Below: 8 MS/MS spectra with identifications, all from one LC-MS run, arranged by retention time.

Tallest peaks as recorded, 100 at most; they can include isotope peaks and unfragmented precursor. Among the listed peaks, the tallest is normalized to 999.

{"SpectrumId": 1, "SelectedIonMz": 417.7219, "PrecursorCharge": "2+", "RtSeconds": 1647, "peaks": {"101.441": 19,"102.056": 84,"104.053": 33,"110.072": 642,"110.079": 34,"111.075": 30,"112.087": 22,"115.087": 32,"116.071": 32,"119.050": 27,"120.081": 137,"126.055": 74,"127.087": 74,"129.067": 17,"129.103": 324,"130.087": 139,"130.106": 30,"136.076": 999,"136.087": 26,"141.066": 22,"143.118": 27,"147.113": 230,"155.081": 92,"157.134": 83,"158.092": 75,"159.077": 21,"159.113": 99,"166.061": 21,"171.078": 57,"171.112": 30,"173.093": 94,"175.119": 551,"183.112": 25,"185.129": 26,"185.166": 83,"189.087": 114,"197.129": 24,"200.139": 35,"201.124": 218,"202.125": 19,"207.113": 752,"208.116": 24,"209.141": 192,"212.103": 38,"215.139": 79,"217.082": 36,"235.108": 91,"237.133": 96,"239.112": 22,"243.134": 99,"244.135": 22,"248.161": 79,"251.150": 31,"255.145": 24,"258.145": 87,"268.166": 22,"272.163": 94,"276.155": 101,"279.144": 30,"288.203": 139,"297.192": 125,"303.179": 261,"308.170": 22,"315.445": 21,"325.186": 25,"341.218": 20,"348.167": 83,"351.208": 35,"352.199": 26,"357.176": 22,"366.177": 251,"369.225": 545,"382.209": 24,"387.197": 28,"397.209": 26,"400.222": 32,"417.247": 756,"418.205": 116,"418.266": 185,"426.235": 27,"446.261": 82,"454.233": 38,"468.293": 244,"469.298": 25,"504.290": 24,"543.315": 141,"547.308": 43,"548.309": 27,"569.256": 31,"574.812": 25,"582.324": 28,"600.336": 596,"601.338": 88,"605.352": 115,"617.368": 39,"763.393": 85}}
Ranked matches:
* AYGPGLEK [near certain, 99%]
Cleavages seen: 6 of 7; From protein: Filamin-B (FLNB, O75369); Observed mass: 833.429 Da; Residues whose order the peaks leave open: G5-L6
Fragment assignments: 102.056 [Imm-E], 129.103 [y1-H2O], 130.087 [y1-NH3], 130.106 [y1-H2O M+1], 136.076 [Imm-Y], 147.113 [y1], 207.113 [a2], 208.116 [a2 M+1], 212.103 [int(GPG)], 235.108 [b2], 258.145 [y2-H2O], 268.166 [int(PGL)], 272.163 [y5(2+)], 276.155 [y2], 325.186 [int(GPGL)], 397.209 [int(PGLE)], 446.261 [y4], 543.315 [y5], 582.324 [y6-H2O], 600.336 [y6], 601.338 [y6 M+1], 763.393 [y7]

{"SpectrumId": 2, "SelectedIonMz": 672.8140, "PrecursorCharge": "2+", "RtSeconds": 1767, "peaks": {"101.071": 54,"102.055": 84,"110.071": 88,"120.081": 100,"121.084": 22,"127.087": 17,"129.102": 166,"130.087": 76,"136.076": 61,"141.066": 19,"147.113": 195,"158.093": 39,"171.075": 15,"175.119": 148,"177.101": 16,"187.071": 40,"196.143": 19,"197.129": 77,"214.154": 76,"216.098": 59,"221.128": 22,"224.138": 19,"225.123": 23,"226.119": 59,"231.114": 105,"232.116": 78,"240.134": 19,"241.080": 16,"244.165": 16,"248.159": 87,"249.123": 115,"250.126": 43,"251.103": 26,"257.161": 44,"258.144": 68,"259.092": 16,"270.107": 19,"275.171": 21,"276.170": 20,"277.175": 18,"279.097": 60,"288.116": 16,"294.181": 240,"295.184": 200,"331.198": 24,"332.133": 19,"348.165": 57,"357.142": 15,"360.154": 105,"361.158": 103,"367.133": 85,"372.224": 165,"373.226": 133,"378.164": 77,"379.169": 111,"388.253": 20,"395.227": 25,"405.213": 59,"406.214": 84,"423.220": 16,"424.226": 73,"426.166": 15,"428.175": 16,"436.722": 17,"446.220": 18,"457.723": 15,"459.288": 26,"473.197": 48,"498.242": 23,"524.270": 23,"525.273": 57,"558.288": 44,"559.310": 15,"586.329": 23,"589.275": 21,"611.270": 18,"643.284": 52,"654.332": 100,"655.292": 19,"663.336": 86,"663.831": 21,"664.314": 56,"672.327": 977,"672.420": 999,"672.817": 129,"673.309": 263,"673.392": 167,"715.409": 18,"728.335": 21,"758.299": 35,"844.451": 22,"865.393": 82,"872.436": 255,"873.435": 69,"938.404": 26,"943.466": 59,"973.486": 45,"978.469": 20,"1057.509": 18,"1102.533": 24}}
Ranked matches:
* ADTNAPTDIDSPK [very likely, 90%]
Cleavages seen: 9 of 12; From protein: Tenascin-N (TNN, Q9UQP3); Observed mass: 1343.613 Da; Residues whose order the peaks leave open: A1-D2, P6-D8
Fragment assignments: 129.102 [y1-H2O], 130.087 [y1-NH3], 147.113 [y1], 187.071 [b2], 244.165 [y2], 270.107 [b3-H2O], 288.116 [b3], 331.198 [y3], 436.722 [y8(2+)], 446.220 [y4], 473.197 [b5], 559.310 [y5], 664.314 [parent-NH3(2+)], 672.817 [parent(2+)], 872.436 [y8], 873.435 [y8 M+1], 943.466 [y9], 1057.509 [y10]
Probable second peptide in the scan: QLEEEQQALQK, charge 2, m/z 672.34; its peaks: 275.171 [y2], 388.253 [y3], 715.409 [y6], 844.451 [y7], 973.486 [y8], 1102.533 [y9]

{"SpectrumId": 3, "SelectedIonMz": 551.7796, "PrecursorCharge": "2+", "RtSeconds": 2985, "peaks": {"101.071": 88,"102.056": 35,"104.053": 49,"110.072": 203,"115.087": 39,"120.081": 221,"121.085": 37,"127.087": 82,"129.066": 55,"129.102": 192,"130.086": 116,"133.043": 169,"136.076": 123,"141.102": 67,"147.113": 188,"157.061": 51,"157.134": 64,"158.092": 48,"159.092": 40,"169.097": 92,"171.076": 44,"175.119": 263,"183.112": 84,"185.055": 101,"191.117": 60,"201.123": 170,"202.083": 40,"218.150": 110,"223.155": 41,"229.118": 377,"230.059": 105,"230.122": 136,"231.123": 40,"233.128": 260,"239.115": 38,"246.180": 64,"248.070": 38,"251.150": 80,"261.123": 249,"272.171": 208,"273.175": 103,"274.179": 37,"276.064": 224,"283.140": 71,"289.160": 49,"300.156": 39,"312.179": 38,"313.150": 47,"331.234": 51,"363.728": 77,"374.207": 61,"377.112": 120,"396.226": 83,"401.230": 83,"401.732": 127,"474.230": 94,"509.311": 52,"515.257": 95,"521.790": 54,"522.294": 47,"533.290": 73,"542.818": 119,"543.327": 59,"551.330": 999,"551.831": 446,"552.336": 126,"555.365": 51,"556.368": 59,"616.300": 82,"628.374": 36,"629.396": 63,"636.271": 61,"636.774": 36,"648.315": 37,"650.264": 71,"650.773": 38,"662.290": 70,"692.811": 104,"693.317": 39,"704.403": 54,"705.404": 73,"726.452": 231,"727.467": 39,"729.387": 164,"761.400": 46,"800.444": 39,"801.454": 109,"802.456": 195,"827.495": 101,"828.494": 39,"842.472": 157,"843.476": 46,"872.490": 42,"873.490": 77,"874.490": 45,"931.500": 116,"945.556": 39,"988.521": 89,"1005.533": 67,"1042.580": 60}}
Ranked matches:
* C(cam)DTPANLLAK [near certain, 99%]
Cleavages seen: 6 of 9; From protein: Integrin beta-6 (ITGB6, P18564); Observed mass: 1101.545 Da; Residues whose order the peaks leave open: C1-D2, A5-L7
Fragment assignments: 129.102 [y1-H2O], 130.086 [y1-NH3], 133.043 [a1], 147.113 [y1], 201.123 [y2-NH3], 218.150 [y2], 248.070 [a2], 276.064 [b2], 331.234 [y3], 363.728 [y7(2+)], 377.112 [b3], 629.396 [y6], 726.452 [y7], 827.495 [y8], 828.494 [y8 M+1]

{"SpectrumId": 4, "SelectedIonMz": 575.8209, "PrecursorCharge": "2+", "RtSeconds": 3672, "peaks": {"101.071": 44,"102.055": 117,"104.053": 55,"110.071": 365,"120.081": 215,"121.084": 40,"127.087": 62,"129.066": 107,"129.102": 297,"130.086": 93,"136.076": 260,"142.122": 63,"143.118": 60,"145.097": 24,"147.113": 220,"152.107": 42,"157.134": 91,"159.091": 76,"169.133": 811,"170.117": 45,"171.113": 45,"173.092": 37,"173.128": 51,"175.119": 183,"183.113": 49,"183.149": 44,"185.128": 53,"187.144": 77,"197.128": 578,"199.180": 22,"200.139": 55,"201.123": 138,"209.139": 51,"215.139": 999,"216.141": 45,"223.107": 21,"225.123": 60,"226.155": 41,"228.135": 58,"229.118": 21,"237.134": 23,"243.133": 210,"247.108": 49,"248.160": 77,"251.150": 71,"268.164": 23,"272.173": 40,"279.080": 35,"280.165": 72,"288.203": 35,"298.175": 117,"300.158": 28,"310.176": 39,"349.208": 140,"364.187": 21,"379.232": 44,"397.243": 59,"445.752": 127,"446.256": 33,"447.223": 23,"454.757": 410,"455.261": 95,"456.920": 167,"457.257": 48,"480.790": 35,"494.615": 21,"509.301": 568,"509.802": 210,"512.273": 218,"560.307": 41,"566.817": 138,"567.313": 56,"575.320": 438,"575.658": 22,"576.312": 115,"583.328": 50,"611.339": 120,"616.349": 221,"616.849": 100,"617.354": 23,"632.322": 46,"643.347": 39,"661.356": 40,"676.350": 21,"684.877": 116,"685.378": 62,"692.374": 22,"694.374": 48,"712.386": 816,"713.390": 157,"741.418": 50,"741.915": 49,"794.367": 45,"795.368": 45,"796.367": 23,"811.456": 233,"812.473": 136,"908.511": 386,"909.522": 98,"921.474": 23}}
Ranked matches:
* EIPVTVYTTK [near certain, 99%]
Cleavages seen: 8 of 9; From protein: Periostin (POSTN, Q15063); Observed mass: 1149.627 Da; Residues whose order the peaks leave open: E1-I2
Fragment assignments: 102.055 [a1], 129.102 [y1-H2O], 130.086 [y1-NH3], 136.076 [Imm-Y], 147.113 [y1], 169.133 [int(PV-CO)], 173.128 [int(VT-CO)], 183.113 [int(VT-H2O)], 197.128 [int(PV)], 201.123 [int(VT)], 215.139 [a2], 216.141 [a2 M+1], 225.123 [b2-H2O], 243.133 [b2], 248.160 [y2], 280.165 [int(PVT-H2O)], 298.175 [int(PVT)], 349.208 [y3], 364.187 [int(TVY)], 397.243 [int(PVTV)], 445.752 [y8-H2O(2+)], 446.256 [y8-H2O(2+) M+1], 454.757 [y8(2+)], 455.261 [y8(2+) M+1], 512.273 [y4], 560.307 [int(PVTVY)], 566.817 [parent-H2O(2+)], 611.339 [y5], 661.356 [int(PVTVYT)], 694.374 [y6-H2O], 712.386 [y6], 713.390 [y6 M+1], 811.456 [y7], 908.511 [y8], 909.522 [y8 M+1]

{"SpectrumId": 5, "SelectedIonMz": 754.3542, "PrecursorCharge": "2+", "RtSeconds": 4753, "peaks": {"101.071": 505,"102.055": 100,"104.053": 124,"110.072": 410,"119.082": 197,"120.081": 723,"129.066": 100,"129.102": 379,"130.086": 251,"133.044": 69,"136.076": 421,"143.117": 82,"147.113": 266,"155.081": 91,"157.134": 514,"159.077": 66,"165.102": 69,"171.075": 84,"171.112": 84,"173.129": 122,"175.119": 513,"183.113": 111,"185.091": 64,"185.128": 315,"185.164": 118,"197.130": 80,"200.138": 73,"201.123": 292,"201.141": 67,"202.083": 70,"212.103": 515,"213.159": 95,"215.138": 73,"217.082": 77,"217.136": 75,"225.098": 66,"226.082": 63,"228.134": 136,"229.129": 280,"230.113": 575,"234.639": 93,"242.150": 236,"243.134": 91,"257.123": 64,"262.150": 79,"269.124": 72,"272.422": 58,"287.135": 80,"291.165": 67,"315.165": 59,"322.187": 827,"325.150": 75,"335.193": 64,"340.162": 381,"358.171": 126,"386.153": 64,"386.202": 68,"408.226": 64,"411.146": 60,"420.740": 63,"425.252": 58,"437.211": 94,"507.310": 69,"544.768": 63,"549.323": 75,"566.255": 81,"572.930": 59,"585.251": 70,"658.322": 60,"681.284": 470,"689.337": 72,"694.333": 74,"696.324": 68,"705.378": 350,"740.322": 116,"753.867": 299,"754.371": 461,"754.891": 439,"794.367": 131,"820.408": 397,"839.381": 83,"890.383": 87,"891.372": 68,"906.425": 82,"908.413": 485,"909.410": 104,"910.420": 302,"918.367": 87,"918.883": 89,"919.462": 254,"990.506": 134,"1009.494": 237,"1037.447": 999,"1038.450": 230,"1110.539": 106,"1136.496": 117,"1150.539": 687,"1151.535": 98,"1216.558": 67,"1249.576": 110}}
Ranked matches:
* AGTQIENIDEDFR [near certain, 99%]
Cleavages seen: 11 of 12; From protein: Alpha-actinin-4 (ACTN4, O43707); Observed mass: 1506.694 Da; Residues whose order the peaks leave open: A1-G2
Fragment assignments: 101.071 [a2], 102.055 [Imm-E], 120.081 [Imm-F], 129.066 [b2], 159.077 [int(GT)], 175.119 [y1], 200.138 [int(NI-CO)], 212.103 [b3-H2O], 215.138 [int(IE-CO)], 228.134 [int(NI)], 230.113 [b3], 242.150 [int(QI)], 243.134 [int(IE)], 269.124 [int(GTQ-H2O)], 287.135 [int(GTQ)], 322.187 [y2], 340.162 [b4-H2O], 358.171 [b4], 437.211 [y3], 566.255 [y4], 681.284 [y5], 696.324 [b7-H2O], 794.367 [y6], 891.372 [y7-NH3], 908.413 [y7], 909.410 [y7 M+1], 1037.447 [y8], 1038.450 [y8 M+1], 1150.539 [y9], 1151.535 [y9 M+1]

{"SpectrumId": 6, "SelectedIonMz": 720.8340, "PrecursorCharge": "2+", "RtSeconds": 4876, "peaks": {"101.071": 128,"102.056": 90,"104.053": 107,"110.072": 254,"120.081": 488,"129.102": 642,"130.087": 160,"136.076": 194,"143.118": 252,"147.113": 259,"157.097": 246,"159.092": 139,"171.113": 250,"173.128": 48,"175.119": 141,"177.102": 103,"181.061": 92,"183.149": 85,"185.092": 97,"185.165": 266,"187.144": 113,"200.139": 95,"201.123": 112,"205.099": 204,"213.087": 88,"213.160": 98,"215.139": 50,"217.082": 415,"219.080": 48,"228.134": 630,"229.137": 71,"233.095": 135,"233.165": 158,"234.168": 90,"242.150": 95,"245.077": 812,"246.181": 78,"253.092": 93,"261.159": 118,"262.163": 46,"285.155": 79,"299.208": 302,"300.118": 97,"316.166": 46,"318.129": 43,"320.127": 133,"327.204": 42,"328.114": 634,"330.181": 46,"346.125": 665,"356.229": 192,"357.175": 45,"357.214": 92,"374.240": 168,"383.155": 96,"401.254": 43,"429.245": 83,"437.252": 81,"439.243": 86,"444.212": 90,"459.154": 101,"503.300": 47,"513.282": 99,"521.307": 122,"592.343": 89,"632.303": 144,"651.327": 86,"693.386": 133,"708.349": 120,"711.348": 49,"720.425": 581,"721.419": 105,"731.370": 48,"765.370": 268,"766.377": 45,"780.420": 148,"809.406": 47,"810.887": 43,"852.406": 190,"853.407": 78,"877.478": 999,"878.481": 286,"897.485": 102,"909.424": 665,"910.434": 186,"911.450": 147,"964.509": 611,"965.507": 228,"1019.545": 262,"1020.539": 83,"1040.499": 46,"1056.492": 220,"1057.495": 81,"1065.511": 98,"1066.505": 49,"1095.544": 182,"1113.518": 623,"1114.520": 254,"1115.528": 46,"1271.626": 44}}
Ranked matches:
* DETMSPSTAFQVK [near certain, 99%]
Cleavages seen: 11 of 12; From protein: Contactin-1 (CNTN1, Q12860); Observed mass: 1439.653 Da; Residues whose order the peaks leave open: D1-E2
Fragment assignments: 101.071 [Imm-Q], 102.056 [Imm-E], 104.053 [Imm-M], 120.081 [Imm-F], 129.102 [y1-H2O], 130.087 [y1-NH3], 147.113 [y1], 217.082 [a2], 245.077 [b2], 246.181 [y2], 318.129 [a3], 320.127 [int(TMS)], 328.114 [b3-H2O], 346.125 [b3], 356.229 [y3-H2O], 357.175 [int(PSTA)], 357.214 [y3-NH3], 374.240 [y3], 439.243 [y8(2+)], 459.154 [b4-H2O], 503.300 [y4-H2O], 521.307 [y4], 592.343 [y5], 632.303 [int(PSTAFQ)], 693.386 [y6], 780.420 [y7], 877.478 [y8], 878.481 [y8 M+1], 964.509 [y9], 965.507 [y9 M+1], 1095.544 [y10]

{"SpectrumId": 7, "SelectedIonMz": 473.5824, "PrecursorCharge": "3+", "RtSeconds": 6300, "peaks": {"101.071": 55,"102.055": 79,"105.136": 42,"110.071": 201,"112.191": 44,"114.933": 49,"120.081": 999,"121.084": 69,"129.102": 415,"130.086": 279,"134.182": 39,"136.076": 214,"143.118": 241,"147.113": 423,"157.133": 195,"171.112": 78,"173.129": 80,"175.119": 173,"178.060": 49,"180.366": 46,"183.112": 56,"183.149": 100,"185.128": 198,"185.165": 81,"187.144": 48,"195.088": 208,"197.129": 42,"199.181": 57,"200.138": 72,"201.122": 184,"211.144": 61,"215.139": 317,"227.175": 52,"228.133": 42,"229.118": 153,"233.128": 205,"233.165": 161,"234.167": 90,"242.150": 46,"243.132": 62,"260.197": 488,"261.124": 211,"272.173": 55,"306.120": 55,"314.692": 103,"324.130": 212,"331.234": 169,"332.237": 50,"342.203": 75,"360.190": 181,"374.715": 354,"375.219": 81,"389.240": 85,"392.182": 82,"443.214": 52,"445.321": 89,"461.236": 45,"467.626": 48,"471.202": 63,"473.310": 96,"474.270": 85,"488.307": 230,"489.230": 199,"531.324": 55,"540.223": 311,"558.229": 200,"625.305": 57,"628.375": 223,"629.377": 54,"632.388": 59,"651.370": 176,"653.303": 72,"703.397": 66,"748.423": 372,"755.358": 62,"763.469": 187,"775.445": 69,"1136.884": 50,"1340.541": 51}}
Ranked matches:
* GHEFSIPYVELK [near certain, 99%]
Cleavages seen: 10 of 11; From protein: Tenascin-N (TNN, Q9UQP3); Observed mass: 1417.725 Da; Residues whose order the peaks leave open: G1-H2
Fragment assignments: 102.055 [Imm-E], 110.071 [Imm-H], 120.081 [Imm-F], 121.084 [Imm-F M+1], 129.102 [y1-H2O], 130.086 [y1-NH3], 136.076 [Imm-Y], 147.113 [y1], 173.129 [int(SI-CO)], 183.112 [int(SI-H2O)], 183.149 [int(IP-CO)], 195.088 [b2], 201.122 [int(SI)], 211.144 [int(IP)], 215.139 [int(EL-CO)], 229.118 [int(VE)], 233.128 [int(PY-CO)], 243.132 [int(EL)], 260.197 [y2], 261.124 [int(PY)], 306.120 [b3-H2O], 324.130 [b3], 342.203 [int(VEL)], 360.190 [int(PYV)], 374.715 [y6(2+)], 375.219 [y6(2+) M+1], 389.240 [y3], 392.182 [int(YVE)], 461.236 [int(SIPY)], 471.202 [b4], 488.307 [y4], 489.230 [int(PYVE)], 540.223 [b5-H2O], 558.229 [b5], 651.370 [y5], 653.303 [b6-H2O], 748.423 [y6]

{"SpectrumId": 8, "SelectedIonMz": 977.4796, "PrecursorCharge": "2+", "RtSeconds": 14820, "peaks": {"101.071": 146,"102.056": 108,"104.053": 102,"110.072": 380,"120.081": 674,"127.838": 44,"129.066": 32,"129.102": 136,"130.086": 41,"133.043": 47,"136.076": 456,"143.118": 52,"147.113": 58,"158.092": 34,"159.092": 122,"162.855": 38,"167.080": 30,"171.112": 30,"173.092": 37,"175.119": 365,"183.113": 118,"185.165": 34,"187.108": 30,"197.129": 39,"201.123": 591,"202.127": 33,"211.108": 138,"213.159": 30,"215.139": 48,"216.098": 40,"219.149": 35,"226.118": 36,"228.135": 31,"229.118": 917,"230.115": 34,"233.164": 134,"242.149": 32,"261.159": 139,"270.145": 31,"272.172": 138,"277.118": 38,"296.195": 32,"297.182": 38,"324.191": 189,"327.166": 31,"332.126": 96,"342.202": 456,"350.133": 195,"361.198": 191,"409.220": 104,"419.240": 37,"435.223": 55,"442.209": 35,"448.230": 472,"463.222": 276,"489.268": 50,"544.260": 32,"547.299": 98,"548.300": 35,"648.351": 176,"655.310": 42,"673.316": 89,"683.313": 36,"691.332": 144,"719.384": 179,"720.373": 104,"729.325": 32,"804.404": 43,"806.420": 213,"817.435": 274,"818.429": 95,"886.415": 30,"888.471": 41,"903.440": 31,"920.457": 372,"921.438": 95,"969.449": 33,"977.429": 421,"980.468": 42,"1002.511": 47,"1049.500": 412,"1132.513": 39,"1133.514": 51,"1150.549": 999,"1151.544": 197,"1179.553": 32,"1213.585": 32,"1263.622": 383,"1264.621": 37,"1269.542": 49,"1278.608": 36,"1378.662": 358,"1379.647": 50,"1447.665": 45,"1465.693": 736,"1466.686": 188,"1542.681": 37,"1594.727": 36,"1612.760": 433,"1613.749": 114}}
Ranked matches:
* EVIFSDITENSATVSWR [near certain, 99%]
Cleavages seen: 15 of 16; From protein: Tenascin (TNC, P24821); Observed mass: 1952.945 Da; Residues whose order the peaks leave open: E1-V2
Fragment assignments: 102.056 [a1], 120.081 [Imm-F], 158.092 [y1-NH3], 159.092 [Imm-W], 173.092 [int(AT)], 175.119 [y1], 185.165 [int(VI-CO)], 187.108 [int(VS)], 197.129 [int(IT-H2O)], 201.123 [a2], 202.127 [a2 M+1], 211.108 [b2-H2O], 213.159 [int(VI)], 215.139 [int(IT)], 229.118 [b2], 233.164 [int(IF-CO)], 261.159 [int(IF)], 324.191 [b3-H2O], 332.126 [int(FSD-H2O)], 342.202 [b3], 350.133 [int(FSD)], 361.198 [y2], 448.230 [y3], 463.222 [int(IFSD)], 489.268 [b4], 547.299 [y4], 548.300 [y4 M+1], 648.351 [y5], 673.316 [b6-H2O], 691.332 [b6], 719.384 [y6], 806.420 [y7], 903.440 [y8-NH3], 920.457 [y8], 1049.500 [y9], 1133.514 [y10-NH3], 1150.549 [y10], 1151.544 [y10 M+1], 1263.622 [y11], 1264.621 [y11 M+1], 1378.662 [y12], 1465.693 [y13], 1466.686 [y13 M+1], 1612.760 [y14]

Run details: Biological source: Homo sapiens. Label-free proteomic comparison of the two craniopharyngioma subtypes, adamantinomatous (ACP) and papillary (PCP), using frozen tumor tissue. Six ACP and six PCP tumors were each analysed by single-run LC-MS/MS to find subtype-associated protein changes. Enzyme used for proteolysis: trypsin. Acquisition details: instrument Q Exactive Plus, fragmentation HCD.